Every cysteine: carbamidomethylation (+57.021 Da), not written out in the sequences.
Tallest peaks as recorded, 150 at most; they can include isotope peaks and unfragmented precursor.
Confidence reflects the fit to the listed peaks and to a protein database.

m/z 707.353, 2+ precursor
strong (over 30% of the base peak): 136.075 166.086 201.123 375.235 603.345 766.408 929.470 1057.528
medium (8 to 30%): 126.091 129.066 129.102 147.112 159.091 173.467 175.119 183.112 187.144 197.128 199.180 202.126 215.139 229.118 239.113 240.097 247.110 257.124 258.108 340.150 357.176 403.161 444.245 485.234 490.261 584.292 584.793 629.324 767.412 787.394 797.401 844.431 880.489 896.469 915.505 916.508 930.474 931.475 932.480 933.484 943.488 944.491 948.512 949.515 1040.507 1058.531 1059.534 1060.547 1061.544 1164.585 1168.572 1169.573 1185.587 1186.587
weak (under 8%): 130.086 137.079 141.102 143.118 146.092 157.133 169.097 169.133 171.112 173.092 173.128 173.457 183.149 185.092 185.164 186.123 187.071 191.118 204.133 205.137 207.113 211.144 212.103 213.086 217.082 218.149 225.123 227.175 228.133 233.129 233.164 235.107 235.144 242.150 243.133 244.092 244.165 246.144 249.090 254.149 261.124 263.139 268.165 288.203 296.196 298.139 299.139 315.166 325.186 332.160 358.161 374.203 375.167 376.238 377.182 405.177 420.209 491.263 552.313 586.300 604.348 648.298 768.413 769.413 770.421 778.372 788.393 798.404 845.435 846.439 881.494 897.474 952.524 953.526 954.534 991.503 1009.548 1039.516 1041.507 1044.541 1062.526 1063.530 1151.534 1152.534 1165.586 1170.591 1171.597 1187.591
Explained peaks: y1 175.119, y2 288.203, y3 375.235, y4 490.261, y5 603.345, y6 766.408, y7 929.470, y8 1057.528, y9 1185.587, b2 229.118, b3 357.176, b4 485.234, b5 648.298, y8-H2O 1039.516, y8-NH3 1040.507, y9-NH3 1168.572, y9-H2O++ 584.292, b3-NH3 340.150, a2 201.123, internal IQ 242.150, internal QQ 257.124, immonium Y 136.075, immonium Y isotope 137.079, a2 isotope 202.126, y3 isotope 376.238, y4 isotope 491.263, y9-H2O++ isotope 584.793, y5 isotope 604.348, y6 isotope 767.412, y6 2nd isotope 768.413, y7 isotope 930.474, y7 2nd isotope 931.475, y7 3rd isotope 932.480, y8-NH3 isotope 1041.507, y8 isotope 1058.531, y8 2nd isotope 1059.534, y8 3rd isotope 1060.547, y9-NH3 isotope 1169.573, y9 isotope 1186.587, y9 2nd isotope 1187.591
Candidate: DIQQYYLDSLR 99%
PTMs: none; Chemical formula: C63H96N16O21

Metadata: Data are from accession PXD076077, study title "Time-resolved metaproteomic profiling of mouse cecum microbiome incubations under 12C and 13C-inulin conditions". The sample was digested using trypsin. Peptides were fragmented with HCD and the spectra were recorded on Orbitrap Fusion.